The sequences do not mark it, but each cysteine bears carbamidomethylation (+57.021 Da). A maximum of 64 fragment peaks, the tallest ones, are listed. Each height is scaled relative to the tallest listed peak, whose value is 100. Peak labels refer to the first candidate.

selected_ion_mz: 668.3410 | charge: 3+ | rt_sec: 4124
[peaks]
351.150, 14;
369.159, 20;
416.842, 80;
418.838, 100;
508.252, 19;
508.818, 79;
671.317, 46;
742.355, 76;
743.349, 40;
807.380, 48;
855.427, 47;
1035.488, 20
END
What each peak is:
807.380 → y(8)
1035.488 → y(10) +DL
508.252 → b(5)
671.317 → b(6) +Y
742.355 → b(7) +A
855.427 → b(8) +L
What it could be:
1. HAEGIYALLDLNSSSDAVK (0.90)
Modified residues: none
Formula: C87H139N23O31
Explained intensity: 44%
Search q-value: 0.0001
From protein: Small ribosomal subunit protein bS6 (rpsF, A0A9R0UG69)
Protein's organism: Amycolatopsis mediterranei
Residues the ladder does not order: H1-I5, D10-L11, N12-K19

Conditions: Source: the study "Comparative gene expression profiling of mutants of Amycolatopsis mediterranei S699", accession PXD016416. Organism: Amycolatopsis mediterranei S699. Conditions of this sample: material: cells. Protein cleavage by trypsin. MS instrument: Q Exactive.